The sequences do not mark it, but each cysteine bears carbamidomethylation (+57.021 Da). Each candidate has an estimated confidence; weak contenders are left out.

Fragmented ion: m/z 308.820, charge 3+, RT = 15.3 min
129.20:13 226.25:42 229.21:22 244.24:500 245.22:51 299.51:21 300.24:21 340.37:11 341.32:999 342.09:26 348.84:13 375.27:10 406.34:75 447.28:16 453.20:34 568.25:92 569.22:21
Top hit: IDEHADPK
Confidence: 0.90
Competing matches: none
PTMs: none
Formula: C39H61N11O15
Explained intensity: 83%
Cleavages seen: 3 of 7
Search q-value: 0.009
Precursor neutral mass: 923.438 Da
Residues the ladder does not order: E3-D6, P7-K8
Marked peaks: 244.24 -> y2, 406.34 -> y7++, 229.21 -> b2, 341.32 -> b6++, 226.25 -> y2-H2O

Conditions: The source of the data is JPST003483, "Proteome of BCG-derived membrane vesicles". Taxonomy: Mycobacterium tuberculosis variant bovis BCG. Sample details: strain: BCG; material: membrane vesicles; extract: SDS-PAGE in-gel tryptic digest. For digestion, trypsin was used. Recorded on LTQ Orbitrap Velos Pro. Low-resolution MS/MS; allow 0.5 m/z on fragment masses.